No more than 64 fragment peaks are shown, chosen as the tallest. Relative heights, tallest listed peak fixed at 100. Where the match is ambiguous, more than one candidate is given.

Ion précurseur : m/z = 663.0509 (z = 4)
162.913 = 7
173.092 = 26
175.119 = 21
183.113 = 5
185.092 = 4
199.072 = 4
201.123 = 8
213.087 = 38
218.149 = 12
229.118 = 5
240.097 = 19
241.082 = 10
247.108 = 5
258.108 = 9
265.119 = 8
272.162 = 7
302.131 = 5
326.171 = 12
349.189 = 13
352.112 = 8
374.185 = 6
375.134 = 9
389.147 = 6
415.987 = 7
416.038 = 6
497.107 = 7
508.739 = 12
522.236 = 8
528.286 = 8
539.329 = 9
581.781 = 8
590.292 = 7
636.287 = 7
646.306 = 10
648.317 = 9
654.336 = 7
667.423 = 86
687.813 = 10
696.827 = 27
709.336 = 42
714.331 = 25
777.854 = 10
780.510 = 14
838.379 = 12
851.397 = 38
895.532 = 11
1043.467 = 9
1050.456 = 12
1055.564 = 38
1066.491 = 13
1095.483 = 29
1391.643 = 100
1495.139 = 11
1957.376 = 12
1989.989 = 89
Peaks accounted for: 218.149 = y2+; 349.189 = y3+; 714.331 = y6+; 851.397 = y7+; 1066.491 = y9+; 590.292 = y10++; 1391.643 = y12+; 777.854 = y13++; 374.185 = b3+; 709.336 = b6+; 838.379 = b7+; 1095.483 = b9+; 201.123 = y2-NH3+; 581.781 = y10-NH3++; 687.813 = y12-NH3++; 326.171 = int PDL
Best match: KMNYTAEQEYPDLSQHNNHMAK, probability 99%
Molecular formula: C112H169N33O38S2
Calculated mass: 2648.1748 Da
Precursor error: -0.1 ppm
Intensity explained: 37%
Bond coverage: 11 of 21
Measured neutral mass: 2648.174 Da
Peptide ends: one end was not made by the enzyme
Residues whose order the peaks leave open: K1-N3, Y4-A6, Q8-E9, P11-D12, S14-Q15, N17-H19, A21-K22

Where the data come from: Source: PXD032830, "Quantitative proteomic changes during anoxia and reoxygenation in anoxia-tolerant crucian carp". Sample details: organism: Carassius carassius. Protease for the digest: trypsin. What were the spectra measured on? Q Exactive.